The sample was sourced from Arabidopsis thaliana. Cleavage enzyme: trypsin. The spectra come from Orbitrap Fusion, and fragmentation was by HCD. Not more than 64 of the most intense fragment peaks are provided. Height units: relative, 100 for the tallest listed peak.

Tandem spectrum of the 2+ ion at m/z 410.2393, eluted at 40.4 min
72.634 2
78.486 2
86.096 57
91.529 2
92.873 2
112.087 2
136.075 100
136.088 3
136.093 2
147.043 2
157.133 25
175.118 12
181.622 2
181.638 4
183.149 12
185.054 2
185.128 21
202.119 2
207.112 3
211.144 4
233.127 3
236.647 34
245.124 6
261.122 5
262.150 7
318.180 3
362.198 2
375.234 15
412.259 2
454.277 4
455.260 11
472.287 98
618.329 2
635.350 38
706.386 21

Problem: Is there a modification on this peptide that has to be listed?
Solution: Negative.

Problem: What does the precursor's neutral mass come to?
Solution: Multiplying (m/z − 1.00728) by 2 gives a neutral mass of 818.464 Da.

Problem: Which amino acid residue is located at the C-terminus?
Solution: Residue: arginine (R).

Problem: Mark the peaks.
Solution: y1 (175.12), y2 (262.15), y3 (375.23), y4 (472.29), y4²⁺ (236.65), y5 (635.35), y5²⁺ (318.18), y6 (706.39), b2 (185.13), y2-NH3 (245.12), y4-H2O (454.28), y4-NH3 (455.26), y5-NH3 (618.33), a2 (157.13), PI-CO internal (183.15), PI internal (211.14), YP-CO internal (233.13), YP internal (261.12), immonium L/I (86.10), immonium R-NH3 (112.09), immonium Y (136.08)

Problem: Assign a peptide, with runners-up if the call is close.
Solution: LAYPISR
ID confidence: near certain